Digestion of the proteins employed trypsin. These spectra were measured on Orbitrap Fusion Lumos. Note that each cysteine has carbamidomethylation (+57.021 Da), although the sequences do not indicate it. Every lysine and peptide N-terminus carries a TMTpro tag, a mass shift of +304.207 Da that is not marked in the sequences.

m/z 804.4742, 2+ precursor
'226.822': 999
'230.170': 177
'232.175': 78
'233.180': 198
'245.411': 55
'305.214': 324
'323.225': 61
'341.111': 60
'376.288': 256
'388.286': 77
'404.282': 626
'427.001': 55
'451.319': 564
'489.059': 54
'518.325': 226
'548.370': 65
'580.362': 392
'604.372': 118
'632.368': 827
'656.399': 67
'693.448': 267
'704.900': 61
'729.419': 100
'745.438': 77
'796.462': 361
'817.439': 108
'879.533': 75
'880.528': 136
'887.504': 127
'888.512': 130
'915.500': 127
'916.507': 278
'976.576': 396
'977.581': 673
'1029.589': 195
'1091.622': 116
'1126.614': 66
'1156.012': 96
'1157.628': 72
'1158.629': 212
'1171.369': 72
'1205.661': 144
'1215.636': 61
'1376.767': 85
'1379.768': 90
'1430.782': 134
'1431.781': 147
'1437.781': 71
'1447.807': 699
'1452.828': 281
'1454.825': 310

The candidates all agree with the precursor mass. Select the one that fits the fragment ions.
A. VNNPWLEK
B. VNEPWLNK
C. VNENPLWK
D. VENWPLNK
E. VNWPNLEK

Answer: A (VNNPWLEK). The b and y ions that match come to 11 for A, 4 for B, 4 for C, 3 for D and 7 for E.

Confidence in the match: 99%
Identified fragments: {"305.21": "cleaved tag", "376.29": "a1", "404.28": "b1", "451.32": "y1", "518.33": "b2", "580.36": "y2", "604.37": "a3", "632.37": "b3", "693.45": "y3", "729.42": "b4", "879.53": "y4", "887.50": "a5", "888.51": "a5 M+1", "915.50": "b5", "976.58": "y5", "1157.63": "b7"}